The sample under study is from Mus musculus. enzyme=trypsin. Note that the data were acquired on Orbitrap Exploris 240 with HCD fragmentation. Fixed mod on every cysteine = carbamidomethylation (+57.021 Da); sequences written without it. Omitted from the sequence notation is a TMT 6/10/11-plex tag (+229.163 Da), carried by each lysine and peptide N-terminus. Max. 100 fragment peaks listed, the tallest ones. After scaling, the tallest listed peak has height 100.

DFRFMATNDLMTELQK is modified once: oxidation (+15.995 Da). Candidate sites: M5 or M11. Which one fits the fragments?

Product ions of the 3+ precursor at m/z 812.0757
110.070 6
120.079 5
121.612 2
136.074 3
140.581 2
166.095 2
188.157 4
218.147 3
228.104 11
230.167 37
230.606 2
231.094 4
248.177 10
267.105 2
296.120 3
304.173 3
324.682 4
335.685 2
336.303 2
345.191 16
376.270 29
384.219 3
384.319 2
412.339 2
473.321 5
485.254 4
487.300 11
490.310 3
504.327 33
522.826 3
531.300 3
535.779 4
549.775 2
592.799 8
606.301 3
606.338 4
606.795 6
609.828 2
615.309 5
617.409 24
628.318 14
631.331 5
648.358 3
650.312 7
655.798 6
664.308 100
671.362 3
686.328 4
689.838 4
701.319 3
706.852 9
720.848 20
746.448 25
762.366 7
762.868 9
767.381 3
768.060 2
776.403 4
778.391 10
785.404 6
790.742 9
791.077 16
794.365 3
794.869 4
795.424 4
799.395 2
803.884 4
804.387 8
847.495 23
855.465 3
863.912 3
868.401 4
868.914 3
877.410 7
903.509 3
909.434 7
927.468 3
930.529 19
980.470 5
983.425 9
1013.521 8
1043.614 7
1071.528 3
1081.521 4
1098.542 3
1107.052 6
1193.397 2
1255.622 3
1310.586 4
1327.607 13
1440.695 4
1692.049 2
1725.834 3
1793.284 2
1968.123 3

Compatible with b(9)++ at 664.308, b(10)++ at 720.848 and b(9) at 1327.607: M11. Not compatible: M5. M11 bears the modification, and the peptide is DFRFMATNDLM[+15.9949]TELQK.

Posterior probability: 0.99
Fragment ions: Imm-F (120.079) | tag ion (230.167) | internal TE (231.094) | internal FR (304.173) | b(3)++ (324.682) | b(1) (345.191) | y(1) (376.270) | y(2)-NH3 (487.300) | y(2) (504.327) | b(7)++ (549.775) | b(8)++ (606.795) | y(3) (617.409) | b(3)-NH3 (631.331) | b(3) (648.358) | b(9)-NH3++ (655.798) | b(9)++ (664.308) | b(10)++ (720.848) | y(4) (746.448) | b(4)-NH3 (778.391) | parent-CH4SO+++ (790.742) | parent-CH4SO+++ isotope (791.077) | b(11)++ (794.365) | b(11)++ isotope (794.869) | b(4) (795.424) | y(5) (847.495) | b(5)-NH3 (909.434) | y(6)-CH4SO (930.529) | b(6)-NH3 (980.470) | y(7)-CH4SO (1043.614) | b(7)-NH3 (1081.521) | b(7) (1098.542) | b(9)-NH3 (1310.586) | b(9) (1327.607) | b(10) (1440.695)